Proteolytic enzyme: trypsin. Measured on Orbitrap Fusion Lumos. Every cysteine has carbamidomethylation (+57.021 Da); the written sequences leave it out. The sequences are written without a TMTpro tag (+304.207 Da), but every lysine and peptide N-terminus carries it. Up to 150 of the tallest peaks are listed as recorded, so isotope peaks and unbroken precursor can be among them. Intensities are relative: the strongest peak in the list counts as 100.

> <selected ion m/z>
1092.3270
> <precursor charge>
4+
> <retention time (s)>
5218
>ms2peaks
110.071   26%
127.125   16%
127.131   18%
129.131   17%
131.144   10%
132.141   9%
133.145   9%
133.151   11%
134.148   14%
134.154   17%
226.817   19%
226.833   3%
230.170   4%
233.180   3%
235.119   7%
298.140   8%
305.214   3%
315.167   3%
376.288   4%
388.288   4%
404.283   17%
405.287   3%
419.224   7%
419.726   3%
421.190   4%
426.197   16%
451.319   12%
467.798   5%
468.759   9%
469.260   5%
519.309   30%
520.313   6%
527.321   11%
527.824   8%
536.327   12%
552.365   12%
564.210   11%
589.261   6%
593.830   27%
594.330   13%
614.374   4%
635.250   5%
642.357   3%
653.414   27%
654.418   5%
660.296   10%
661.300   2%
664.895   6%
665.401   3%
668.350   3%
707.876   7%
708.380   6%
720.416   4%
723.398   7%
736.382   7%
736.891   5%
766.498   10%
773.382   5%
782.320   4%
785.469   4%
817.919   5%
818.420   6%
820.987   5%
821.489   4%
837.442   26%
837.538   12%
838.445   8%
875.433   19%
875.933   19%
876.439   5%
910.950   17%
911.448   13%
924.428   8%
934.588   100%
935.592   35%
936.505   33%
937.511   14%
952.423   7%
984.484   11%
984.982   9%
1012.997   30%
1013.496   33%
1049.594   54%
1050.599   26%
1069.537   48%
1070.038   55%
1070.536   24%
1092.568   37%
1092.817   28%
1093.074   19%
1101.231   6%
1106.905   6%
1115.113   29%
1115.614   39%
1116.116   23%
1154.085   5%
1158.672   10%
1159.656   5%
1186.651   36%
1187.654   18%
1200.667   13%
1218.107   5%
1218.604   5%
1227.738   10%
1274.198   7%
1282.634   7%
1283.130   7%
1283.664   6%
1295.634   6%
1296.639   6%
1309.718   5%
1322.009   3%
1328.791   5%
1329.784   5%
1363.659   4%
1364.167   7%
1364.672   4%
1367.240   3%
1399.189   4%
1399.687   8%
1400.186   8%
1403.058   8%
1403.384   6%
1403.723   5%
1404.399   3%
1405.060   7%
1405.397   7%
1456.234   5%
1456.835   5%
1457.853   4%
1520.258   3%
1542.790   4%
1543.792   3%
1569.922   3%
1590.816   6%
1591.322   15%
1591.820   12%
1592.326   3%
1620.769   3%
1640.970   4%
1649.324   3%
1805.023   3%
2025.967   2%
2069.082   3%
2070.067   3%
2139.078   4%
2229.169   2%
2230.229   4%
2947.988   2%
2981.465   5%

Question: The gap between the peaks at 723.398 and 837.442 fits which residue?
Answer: That is a gap of 114.044, so it matches asparagine (N) (residue mass 114.043).

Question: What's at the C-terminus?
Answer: Lysine (K).

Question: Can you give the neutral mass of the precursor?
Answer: Neutral mass: 4365.279 Da; formula: (m/z − 1.00728) × 4.

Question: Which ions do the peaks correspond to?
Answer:
110.071 → imm H
127.125 → tag reporter
127.131 → tag reporter
129.131 → tag reporter
131.144 → tag reporter
132.141 → tag reporter
133.145 → tag reporter
133.151 → tag reporter
134.148 → tag reporter
134.154 → tag reporter
235.119 → int(HP)
298.140 → int(PAE)
305.214 → whole tag
376.288 → a1
404.283 → b1
405.287 → b1 M+1
426.197 → int(PAEQ)
451.319 → y1
467.798 → y6^2
519.309 → b2
520.313 → b2 M+1
527.321 → y7-18^2
527.824 → y7-18^2 M+1
536.327 → y7^2
552.365 → y2
564.210 → int(PMGYD)
589.261 → int(PAEQY)
593.830 → b8^2
594.330 → b8^2 M+1
614.374 → y9^2
635.250 → int(PMGYDA)
642.357 → b9^2
653.414 → y3
654.418 → y3 M+1
660.296 → int(PAEQYA)
661.300 → int(PAEQYA) M+1
664.895 → y10^2
665.401 → y10^2 M+1
707.876 → b10^2
708.380 → b10^2 M+1
720.416 → y11-17^2
723.398 → b4
736.382 → b11^2
766.498 → y4
785.469 → y12^2
817.919 → b12^2
818.420 → b12^2 M+1
820.987 → y13^2
821.489 → y13^2 M+1
837.442 → b5
837.538 → y5
838.445 → b5 M+1
875.433 → b13^2
875.933 → b13^2 M+1
876.439 → b13^2 M+2
910.950 → b14^2
911.448 → b14^2 M+1
934.588 → y6
935.592 → y6 M+1
936.505 → b6
937.511 → b6 M+1
984.484 → b15^2
984.982 → b15^2 M+1
1012.997 → b16^2
1013.496 → b16^2 M+1
1049.594 → b7
1050.599 → b7 M+1
1069.537 → b17^2
1070.038 → b17^2 M+1
1070.536 → b17^2 M+2
1115.113 → y18^2
1115.614 → y18^2 M+1
1116.116 → y18^2 M+2
1186.651 → b8
1187.654 → b8 M+1
1218.107 → b20^2
1218.604 → b20^2 M+1
1227.738 → y9
1328.791 → y10
1329.784 → y10 M+1
1363.659 → b22^2
1364.167 → b22^2 M+1
1364.672 → b22^2 M+2
1399.189 → b23^2
1399.687 → b23^2 M+1
1400.186 → b23^2 M+2
1456.835 → y11
1569.922 → y12
1590.816 → y27^2
1591.322 → y27^2 M+1
1591.820 → y27^2 M+2
1592.326 → y27^2 M+3
1640.970 → y13

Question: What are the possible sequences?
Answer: VN[Deamidated]GFNVLHPMGYDAFGLPAEQYAIQTGVHPAITTK
Confidence: very high